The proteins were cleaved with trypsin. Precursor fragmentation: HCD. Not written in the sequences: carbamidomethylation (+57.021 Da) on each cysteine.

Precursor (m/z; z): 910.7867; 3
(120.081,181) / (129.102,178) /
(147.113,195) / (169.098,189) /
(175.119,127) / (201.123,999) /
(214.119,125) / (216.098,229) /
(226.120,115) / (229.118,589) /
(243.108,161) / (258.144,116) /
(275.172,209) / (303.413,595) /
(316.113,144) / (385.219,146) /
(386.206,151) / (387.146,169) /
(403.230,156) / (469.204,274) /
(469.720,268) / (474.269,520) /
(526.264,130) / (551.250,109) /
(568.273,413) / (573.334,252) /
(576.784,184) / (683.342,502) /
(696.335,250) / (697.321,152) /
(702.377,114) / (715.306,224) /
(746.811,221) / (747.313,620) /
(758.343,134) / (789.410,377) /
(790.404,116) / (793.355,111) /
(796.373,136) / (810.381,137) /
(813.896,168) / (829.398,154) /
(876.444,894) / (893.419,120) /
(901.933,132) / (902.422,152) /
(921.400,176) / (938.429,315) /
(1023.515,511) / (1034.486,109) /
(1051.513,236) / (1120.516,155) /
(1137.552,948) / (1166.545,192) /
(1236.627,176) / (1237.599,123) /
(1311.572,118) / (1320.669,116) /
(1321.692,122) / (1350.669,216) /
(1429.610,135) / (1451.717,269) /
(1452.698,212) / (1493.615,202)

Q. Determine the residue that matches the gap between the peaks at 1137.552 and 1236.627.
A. The residue matching the gap of 99.075 is valine (V), residue mass 99.068.

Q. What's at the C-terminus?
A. Lysine, symbol K.

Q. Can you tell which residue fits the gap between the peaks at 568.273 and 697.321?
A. With a residue mass of 129.043, glutamate (E) matches the gap of 129.048.

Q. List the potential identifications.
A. DIPAGNEVQNQITNVNFSSEVAQQK
Estimated confidence: high, 99%

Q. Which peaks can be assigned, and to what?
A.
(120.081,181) F immonium / (129.102,178) y1-H2O /
(147.113,195) y1 / (169.098,189) int. PA /
(175.119,127) n/a / (201.123,999) a2 /
(214.119,125) int. NV / (216.098,229) int. TN /
(226.120,115) int. PAG / (229.118,589) b2 /
(243.108,161) int. QN / (258.144,116) y2-NH3 /
(275.172,209) y2 / (303.413,595) n/a /
(316.113,144) n/a / (385.219,146) y3-H2O /
(386.206,151) y3-NH3 / (387.146,169) n/a /
(403.230,156) y3 / (469.204,274) int. PAGNE /
(469.720,268) n/a / (474.269,520) y4 /
(526.264,130) n/a / (551.250,109) b6-NH3 /
(568.273,413) b6 / (573.334,252) y5 /
(576.784,184) n/a / (683.342,502) n/a /
(696.335,250) n/a / (697.321,152) b7 /
(702.377,114) y6 / (715.306,224) n/a /
(746.811,221) n/a / (747.313,620) n/a /
(758.343,134) n/a / (789.410,377) y7 /
(790.404,116) n/a / (793.355,111) n/a /
(796.373,136) b8 / (810.381,137) n/a /
(813.896,168) n/a / (829.398,154) n/a /
(876.444,894) y8 / (893.419,120) n/a /
(901.933,132) n/a / (902.422,152) n/a /
(921.400,176) n/a / (938.429,315) n/a /
(1023.515,511) y9 / (1034.486,109) n/a /
(1051.513,236) n/a / (1120.516,155) y10-NH3 /
(1137.552,948) y10 / (1166.545,192) b11 /
(1236.627,176) y11 / (1237.599,123) n/a /
(1311.572,118) n/a / (1320.669,116) n/a /
(1321.692,122) n/a / (1350.669,216) y12 /
(1429.610,135) n/a / (1451.717,269) y13 /
(1452.698,212) n/a / (1493.615,202) n/a

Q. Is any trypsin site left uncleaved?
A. No.

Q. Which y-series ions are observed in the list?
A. y1, y2, y3, y4, y5, y6, y7, y8, y9, y10, y11, y12 and y13.

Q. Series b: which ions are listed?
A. b2, b6, b7, b8 and b11.